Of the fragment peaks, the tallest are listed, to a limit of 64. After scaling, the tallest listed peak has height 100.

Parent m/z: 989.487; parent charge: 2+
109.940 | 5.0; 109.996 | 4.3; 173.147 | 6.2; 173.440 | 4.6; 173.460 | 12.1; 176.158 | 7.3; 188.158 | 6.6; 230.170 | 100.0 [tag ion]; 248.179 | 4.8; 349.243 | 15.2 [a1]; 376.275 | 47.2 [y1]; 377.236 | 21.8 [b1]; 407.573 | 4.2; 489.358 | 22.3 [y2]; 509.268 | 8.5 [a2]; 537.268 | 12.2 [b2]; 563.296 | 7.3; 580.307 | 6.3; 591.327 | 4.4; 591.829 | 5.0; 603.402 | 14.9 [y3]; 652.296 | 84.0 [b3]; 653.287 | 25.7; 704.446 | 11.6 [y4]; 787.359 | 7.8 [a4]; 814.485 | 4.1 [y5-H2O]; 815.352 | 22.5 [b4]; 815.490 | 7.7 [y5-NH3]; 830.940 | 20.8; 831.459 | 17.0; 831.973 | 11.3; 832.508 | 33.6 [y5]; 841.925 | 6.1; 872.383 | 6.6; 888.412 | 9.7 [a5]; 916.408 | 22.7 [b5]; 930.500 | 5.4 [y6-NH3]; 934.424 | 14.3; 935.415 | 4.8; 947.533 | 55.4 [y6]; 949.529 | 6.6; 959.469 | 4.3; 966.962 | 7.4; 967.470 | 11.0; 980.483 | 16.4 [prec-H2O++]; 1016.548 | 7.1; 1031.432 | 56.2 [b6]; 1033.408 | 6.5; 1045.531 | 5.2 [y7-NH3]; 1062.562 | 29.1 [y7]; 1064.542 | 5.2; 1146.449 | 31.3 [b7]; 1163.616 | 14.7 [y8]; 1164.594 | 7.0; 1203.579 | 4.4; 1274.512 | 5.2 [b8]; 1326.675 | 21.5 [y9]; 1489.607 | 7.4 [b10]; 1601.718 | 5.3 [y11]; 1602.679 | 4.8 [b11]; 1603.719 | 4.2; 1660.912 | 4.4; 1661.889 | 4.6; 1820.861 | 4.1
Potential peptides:
1) (+229.16)-FC(+57.02)DYTN(+0.98)DQTNLK(+229.16) [99%]
Modified residues: a TMT 6/10/11-plex tag on the N-terminus, carbamidomethylation on C2, deamidation on N6 and a TMT 6/10/11-plex tag on K12
Formula: C80[13C]8H134N18[15N]2O29S
Calculated monoisotopic mass: 1976.9555 Da
Matched intensity: 73%
Order not shown by the fragments: none

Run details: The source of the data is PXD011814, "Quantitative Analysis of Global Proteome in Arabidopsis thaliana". Sample organism: Arabidopsis thaliana. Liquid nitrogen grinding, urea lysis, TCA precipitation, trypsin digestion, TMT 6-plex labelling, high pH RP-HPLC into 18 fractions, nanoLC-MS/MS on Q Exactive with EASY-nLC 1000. The sample: material: seedling. Digestion protease: trypsin. Data were collected with HCD fragmentation on Q Exactive.